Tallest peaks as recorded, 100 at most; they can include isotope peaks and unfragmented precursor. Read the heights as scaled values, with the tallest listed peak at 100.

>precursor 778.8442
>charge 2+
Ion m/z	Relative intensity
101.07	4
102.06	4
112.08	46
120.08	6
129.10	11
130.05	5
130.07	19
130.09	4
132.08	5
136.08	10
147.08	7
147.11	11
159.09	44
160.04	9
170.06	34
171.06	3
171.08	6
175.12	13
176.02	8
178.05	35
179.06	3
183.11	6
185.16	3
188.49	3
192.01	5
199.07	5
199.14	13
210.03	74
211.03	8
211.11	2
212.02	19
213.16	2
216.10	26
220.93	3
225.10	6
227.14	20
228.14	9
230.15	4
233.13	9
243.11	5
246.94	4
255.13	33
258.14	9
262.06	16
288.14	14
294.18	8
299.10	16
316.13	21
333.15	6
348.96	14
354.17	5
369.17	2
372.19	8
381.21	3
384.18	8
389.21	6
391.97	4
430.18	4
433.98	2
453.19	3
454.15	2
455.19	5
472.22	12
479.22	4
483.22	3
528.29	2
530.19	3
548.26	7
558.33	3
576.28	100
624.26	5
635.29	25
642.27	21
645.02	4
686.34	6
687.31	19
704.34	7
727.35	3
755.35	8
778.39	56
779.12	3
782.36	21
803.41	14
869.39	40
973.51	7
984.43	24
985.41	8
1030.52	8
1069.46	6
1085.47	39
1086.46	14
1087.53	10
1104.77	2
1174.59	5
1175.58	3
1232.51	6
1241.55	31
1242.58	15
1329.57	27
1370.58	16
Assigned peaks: 102.06 (E immonium), 120.08 (F immonium), 159.09 (W immonium), 175.12 (y1), 288.14 (a2), 316.13 (b2), 453.19 (b7-NH3^2+), 455.19 (b3-NH3), 472.22 (b3), 548.26 (y4), 635.29 (y5), 782.36 (y6), 869.39 (y7), 984.43 (y8), 1085.47 (y9), 1241.55 (y10), 1370.58 (y11)
Peptide candidates:
1. WEK[+27.9949]TDSFSC[+57.0215]NVR (prob. 90%)
Monoisotopic mass: 1555.6725 Da
Precursor error: +0.8 ppm
Share of listed intensity explained: 25%
Bond coverage: 9 of 11
Measured neutral mass: 1555.674 Da

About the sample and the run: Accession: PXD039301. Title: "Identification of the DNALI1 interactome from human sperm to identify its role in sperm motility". The analysed material came from Homo sapiens. Sperm lysed in RIPA buffer, immunoprecipitated with anti-DNALI1 or IgG on protein A/G beads, separated by SDS-PAGE, silver stained, in-gel trypsin digested; nanoLC C18 95-min gradient, Orbitrap HCD DDA. Enzyme used for proteolysis: trypsin. Instrument: Orbitrap Fusion. These are deconvoluted peaks, so an ion of higher charge, the precursor included, can appear at its 1+ m/z.